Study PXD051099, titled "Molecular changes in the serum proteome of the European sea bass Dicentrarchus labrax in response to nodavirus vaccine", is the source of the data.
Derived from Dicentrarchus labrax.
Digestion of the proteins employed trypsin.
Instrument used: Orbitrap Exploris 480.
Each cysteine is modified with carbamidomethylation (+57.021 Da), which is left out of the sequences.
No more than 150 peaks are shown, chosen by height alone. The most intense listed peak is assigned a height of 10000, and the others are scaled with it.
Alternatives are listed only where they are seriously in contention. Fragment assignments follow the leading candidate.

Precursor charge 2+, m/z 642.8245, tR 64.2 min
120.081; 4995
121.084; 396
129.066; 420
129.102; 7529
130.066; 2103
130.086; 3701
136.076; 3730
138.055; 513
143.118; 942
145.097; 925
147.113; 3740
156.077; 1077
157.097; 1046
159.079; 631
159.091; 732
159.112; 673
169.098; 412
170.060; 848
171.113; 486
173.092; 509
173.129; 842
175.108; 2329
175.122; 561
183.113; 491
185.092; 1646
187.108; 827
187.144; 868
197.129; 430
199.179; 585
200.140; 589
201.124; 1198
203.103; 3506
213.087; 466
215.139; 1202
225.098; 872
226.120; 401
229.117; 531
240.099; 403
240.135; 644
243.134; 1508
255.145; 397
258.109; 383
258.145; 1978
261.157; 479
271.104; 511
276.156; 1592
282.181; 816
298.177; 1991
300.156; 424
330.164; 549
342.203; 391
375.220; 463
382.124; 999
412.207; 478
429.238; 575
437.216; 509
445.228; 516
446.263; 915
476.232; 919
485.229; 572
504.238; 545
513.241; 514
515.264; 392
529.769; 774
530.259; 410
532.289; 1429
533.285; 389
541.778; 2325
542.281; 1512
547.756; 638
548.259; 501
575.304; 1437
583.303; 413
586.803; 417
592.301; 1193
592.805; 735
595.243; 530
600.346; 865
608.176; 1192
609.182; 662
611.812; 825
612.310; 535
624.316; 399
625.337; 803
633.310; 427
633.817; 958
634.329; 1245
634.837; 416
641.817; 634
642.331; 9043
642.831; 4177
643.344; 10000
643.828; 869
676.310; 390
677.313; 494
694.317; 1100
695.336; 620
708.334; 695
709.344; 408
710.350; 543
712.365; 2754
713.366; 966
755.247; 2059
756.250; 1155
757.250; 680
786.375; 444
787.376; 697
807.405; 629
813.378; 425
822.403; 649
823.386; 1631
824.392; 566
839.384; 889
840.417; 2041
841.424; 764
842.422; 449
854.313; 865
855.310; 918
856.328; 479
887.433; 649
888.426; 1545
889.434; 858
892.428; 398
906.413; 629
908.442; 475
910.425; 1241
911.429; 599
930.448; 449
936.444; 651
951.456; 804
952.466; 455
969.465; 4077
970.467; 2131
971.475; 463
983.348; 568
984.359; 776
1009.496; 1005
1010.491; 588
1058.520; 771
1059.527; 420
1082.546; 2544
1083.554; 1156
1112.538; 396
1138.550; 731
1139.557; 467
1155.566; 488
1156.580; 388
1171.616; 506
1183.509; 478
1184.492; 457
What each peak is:
y1 +K: 147.113
y2 +E: 276.156
y3 +V: 375.220
y4 +A: 446.263
y5 +E: 575.304
y6 +H: 712.365
y7 +Q: 840.417
y8 +E: 969.465
y8^2: 485.229
y9 +I: 1082.546
y9^2: 541.778
y10^2 +T: 592.301
b2 +TT: 203.103
b4 +IE: 445.228
b6 +QH: 710.350
b7 +E: 839.384
b8 +A: 910.425
b9 +V: 1009.496
b10 +E: 1138.550
y1-H2O: 129.102
y1-NH3: 130.086
y2-H2O: 258.145
y4-NH3: 429.238
y6-NH3: 695.336
y7-H2O: 822.403
y7-NH3: 823.386
y7-NH3^2: 412.207
y8-H2O: 951.456
y8-H2O^2: 476.232
y10-H2O^2: 583.303
b2-H2O: 185.092
b3-H2O: 298.177
b8-H2O: 892.428
a2: 175.108
precursor-H2O^2: 633.817
int. AV-CO: 143.118
int. AV: 171.113
int. TI-CO: 187.144
int. TI-H2O: 197.129
int. VE-CO: 201.124
int. TI: 215.139
int. VE: 229.117
int. EQ-H2O: 240.099
int. IE: 243.134
int. EQ: 258.109
int. EAV: 300.156
int. HEAV: 437.216
y9^2 M+1: 542.281
y10^2 M+1: 592.805
y6 M+1: 713.366
y7-NH3 M+1: 824.392
y7 M+1: 841.424
y7 M+2: 842.422
b8 M+1: 911.429
y8-H2O M+1: 952.466
y8 M+1: 970.467
y8 M+2: 971.475
b9 M+1: 1010.491
y9 M+1: 1083.554
b10 M+1: 1139.557
Best hit: TTIEQHEAVEK
Match confidence: almost certain
Not ruled out: -
PTMs: none
Formula: C54H89N15O21
Cleavages seen: 10 of 10
Source protein: C-type lectin domain-containing protein (LOC127366840, A0A8C4DX03)
Protein's organism: Dicentrarchus labrax
Observed mass: 1283.634 Da
Peptide ends: one end was not made by the enzyme
Residues whose order the peaks leave open: none